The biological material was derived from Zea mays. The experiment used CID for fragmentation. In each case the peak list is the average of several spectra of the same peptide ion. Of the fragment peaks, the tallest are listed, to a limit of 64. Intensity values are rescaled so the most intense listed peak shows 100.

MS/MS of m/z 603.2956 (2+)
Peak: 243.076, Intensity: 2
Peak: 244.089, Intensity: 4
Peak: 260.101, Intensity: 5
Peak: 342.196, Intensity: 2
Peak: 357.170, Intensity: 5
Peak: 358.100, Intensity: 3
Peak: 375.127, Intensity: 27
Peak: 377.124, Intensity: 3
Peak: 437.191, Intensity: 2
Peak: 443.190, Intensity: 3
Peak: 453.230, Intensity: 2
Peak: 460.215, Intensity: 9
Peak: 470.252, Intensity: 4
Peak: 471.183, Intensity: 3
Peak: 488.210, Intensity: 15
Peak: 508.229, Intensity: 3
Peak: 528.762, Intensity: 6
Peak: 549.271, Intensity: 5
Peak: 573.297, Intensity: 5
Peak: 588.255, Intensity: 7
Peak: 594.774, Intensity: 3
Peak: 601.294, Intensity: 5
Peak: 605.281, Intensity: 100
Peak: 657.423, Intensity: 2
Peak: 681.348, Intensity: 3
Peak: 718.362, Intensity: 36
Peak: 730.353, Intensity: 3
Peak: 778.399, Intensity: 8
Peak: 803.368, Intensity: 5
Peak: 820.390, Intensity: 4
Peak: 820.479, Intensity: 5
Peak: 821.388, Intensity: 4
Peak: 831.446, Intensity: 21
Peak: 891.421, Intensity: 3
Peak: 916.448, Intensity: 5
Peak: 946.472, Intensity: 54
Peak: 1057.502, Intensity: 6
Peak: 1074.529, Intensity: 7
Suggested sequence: MQDLLPAMMR (0.99)
Mods: none
Intensity explained: 86%
Order not shown by the fragments: M8-R10
Interpreted peaks:
b2-NH3 243.08
internal QD 244.09
b2 260.10
internal DLL 342.20
internal QDL 357.17
b3-NH3 358.10
b3 375.13
y3 437.19
a4 460.22
internal QDLL 470.25
b4-NH3 471.18
b4 488.21
y4 508.23
y9-H2O^2 528.76
a5 573.30
y5-NH3 588.26
parent-NH3^2 594.77
b5 601.29
y5 605.28
y6 718.36
y7 831.45
y8 946.47
y9-NH3 1057.50
y9 1074.53